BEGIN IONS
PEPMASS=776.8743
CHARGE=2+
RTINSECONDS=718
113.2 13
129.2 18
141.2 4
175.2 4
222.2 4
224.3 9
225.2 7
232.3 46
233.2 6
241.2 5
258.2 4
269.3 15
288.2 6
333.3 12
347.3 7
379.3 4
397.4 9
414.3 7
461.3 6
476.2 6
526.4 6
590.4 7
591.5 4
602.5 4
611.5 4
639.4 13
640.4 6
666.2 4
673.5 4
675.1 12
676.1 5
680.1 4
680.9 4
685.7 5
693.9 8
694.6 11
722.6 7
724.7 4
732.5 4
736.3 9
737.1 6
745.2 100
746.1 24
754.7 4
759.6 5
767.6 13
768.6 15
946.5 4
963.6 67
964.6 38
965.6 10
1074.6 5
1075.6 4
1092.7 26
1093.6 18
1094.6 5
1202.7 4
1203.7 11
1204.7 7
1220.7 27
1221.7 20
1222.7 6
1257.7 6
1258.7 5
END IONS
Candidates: {"[Carbamidomethyl]-M[Oxidation]KQEPVKYEDGR": 0.90}
Formula: C65H105N19O23S; Share of listed intensity explained: 49%; Backbone bonds with an ion: 10 of 11; Protein's organism: Exaiptasia diaphana
Peak labels: y8 963.6, y2 232.3, y8+i 964.6, y10 1220.7, y9 1092.7, y10+i 1221.7, y9+i 1093.6, y6 767.6, y5 639.4, y11^2 675.1, b2 333.3, y10-NH3 1203.7, b4 590.4, y3 347.3, y10-NH3+i 1204.7, b3 461.3, y4 476.2, y5+i 640.4, y9-H2O 1074.6, y10-H2O 1202.7, y1 175.2, y8-NH3 946.5, b4+i 591.5

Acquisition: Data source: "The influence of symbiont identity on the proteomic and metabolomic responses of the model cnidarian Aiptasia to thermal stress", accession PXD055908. The sample was taken from Exaiptasia diaphana. Recorded for this sample: material: host tissue fraction (symbionts removed). Proteolysis: trypsin. Instrument: Orbitrap Fusion Lumos; fragmentation: HCD. Fragments were measured at unit resolution, so match them within 0.5 m/z.